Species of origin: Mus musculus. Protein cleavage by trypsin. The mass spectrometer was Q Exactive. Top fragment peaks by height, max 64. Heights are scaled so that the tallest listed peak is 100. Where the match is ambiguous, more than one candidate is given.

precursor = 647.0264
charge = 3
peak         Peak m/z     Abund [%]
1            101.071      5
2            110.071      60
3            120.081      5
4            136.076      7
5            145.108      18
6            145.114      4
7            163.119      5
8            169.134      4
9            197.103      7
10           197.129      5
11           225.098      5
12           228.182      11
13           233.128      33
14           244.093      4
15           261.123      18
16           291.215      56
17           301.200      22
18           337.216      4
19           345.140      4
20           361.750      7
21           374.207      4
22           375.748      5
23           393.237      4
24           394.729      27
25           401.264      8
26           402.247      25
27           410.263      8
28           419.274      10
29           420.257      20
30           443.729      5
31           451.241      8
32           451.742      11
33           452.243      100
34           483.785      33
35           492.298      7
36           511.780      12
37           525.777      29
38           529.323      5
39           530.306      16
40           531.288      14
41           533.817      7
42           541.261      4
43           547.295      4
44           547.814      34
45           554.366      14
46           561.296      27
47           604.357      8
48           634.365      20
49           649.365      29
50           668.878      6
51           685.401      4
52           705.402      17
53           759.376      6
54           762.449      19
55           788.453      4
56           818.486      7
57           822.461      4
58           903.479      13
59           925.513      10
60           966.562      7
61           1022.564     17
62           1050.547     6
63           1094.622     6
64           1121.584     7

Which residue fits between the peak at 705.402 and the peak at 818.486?
Here the gap is 113.084, a match for leucine or isoleucine (L/I) with its residue mass of 113.084.

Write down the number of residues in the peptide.
Number of residues: 13.

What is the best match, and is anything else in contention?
{"(itraq4)-QK(itraq4)QDDFALASQQK(itraq4)": "99%"}

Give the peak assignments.
b5++	452.243
y1	291.215
b6++	525.777
b7++	561.296
b4++	394.729
y2-NH3	402.247
y4	634.365
cleaved tag	145.108
y5	705.402
y3-NH3	530.306
b5	903.479
y2	419.274
y2-H2O	401.264
y6	818.486
b7	1121.584
b6	1050.547
b5-NH3++	443.729
Q immonium	101.071
F immonium	120.081
y3-H2O	529.323
b3++	337.216
b4	788.453
internal QD	244.093

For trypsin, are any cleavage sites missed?
1: after K2.

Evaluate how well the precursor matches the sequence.
Error in ppm: +1.9 (calculated m/z 647.0251).

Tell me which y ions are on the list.
y1, y2, y4, y5 and y6.